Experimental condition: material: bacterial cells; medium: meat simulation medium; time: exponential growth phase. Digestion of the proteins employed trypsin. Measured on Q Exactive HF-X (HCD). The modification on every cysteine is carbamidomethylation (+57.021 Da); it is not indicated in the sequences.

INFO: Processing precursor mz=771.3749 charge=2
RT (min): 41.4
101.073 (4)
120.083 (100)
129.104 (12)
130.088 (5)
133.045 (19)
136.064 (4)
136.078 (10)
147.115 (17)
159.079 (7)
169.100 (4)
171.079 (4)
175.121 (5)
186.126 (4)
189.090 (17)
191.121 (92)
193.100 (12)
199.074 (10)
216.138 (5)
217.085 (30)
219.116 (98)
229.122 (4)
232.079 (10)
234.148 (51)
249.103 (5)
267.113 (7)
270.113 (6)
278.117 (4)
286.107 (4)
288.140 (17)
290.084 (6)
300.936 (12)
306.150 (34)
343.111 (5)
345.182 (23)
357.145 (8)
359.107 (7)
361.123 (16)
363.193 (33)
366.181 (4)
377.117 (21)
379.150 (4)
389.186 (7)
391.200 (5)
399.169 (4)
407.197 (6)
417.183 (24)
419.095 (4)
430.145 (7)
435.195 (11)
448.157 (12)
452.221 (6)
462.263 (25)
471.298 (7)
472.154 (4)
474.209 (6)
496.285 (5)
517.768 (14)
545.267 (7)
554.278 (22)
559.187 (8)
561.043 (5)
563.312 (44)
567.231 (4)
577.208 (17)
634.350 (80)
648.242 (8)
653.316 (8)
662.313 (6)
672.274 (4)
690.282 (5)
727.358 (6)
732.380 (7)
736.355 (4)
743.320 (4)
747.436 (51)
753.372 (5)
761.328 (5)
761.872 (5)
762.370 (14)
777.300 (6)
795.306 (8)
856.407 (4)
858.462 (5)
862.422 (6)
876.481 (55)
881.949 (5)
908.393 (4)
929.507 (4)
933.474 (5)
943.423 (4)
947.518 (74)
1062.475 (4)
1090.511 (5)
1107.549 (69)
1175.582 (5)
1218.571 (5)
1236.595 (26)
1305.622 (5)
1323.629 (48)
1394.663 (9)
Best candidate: FASECAEIATVESK
Estimated confidence: very strong, 99%
Runners-up: none in contention
Formula: C65H104N16O25S; Monoisotopic mass: 1540.7079 Da; Precursor mass error: +17.7 ppm; Share of listed intensity explained: 81%; Backbone bonds with an ion: 13 of 13; Species: Brochothrix thermosphacta; Observed mass: 1540.735 Da
Labelled peaks: 120.083 (immonium F), 129.104 (y1-H2O), 130.088 (y1-NH3), 133.045 (immonium C(cam)), 147.115 (y1), 159.079 (int AS), 189.090 (int SE-CO), 191.121 (a2), 199.074 (int SE-H2O), 216.138 (y2-H2O), 217.085 (int SE), 219.116 (b2), 229.122 (int VE), 232.079 (int CA), 234.148 (y2), 288.140 (b3-H2O), 290.084 (int EC), 306.150 (b3), 343.111 (int ECA-H2O), 345.182 (y3-H2O), 359.107 (int SEC-H2O), 361.123 (int ECA), 363.193 (y3), 377.117 (int SEC), 407.197 (a4), 417.183 (b4-H2O), 435.195 (b4), 448.157 (int ASEC), 462.263 (y4), 474.209 (int CAEI), 554.278 (y10++), 563.312 (y5), 634.350 (y6), 653.316 (y12-H2O++), 662.313 (y12++), 747.436 (y7), 762.370 (parent-H2O++), 777.300 (b7-H2O), 795.306 (b7), 858.462 (y8-H2O), 876.481 (y8), 908.393 (b8), 929.507 (y9-H2O), 947.518 (y9), 1062.475 (b10-H2O), 1107.549 (y10), 1236.595 (y11), 1305.622 (y12-H2O), 1323.629 (y12), 1394.663 (y13)